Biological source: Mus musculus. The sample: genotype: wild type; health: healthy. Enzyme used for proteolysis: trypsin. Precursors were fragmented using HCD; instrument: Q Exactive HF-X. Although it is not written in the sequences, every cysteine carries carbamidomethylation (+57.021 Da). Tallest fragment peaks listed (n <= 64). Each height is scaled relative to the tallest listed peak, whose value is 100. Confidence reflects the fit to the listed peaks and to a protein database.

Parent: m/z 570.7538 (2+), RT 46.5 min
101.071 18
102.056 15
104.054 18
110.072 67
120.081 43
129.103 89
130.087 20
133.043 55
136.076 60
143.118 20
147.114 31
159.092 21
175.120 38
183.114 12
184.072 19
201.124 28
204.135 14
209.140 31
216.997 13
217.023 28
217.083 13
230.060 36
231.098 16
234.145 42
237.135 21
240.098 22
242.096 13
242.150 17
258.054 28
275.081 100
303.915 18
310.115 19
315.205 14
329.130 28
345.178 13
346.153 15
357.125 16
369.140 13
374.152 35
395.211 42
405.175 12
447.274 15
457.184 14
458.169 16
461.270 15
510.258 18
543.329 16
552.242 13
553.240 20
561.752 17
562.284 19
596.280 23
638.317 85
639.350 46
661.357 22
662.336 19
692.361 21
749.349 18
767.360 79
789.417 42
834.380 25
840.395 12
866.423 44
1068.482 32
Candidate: CNVEGAFESK [99%]
Modifications: only the fixed ones
Formula: C47H73N13O18S
Theoretical neutral mass: 1139.4917 Da
Precursor error: +1.2 ppm
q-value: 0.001
Source protein: Dihydropyrimidinase-like 3 (Dpysl3, E9PWE8)
Precursor neutral mass: 1139.493 Da
Residues whose order the peaks leave open: C1-N2, G5-A6, F7-E8
Annotation:
Imm-E: 102.06
Imm-F: 120.08
y1-H2O: 129.10
y1-NH3: 130.09
a1: 133.04
y1: 147.11
y2: 234.15
b2-NH3: 258.05
b2: 275.08
y3-H2O: 345.18
a3: 346.15
b3-NH3: 357.13
b3: 374.15
internal-EGAF: 405.18
y4: 510.26
precursor-H2O++: 561.75
y6: 638.32
y7-H2O: 749.35
y7: 767.36
y8: 866.42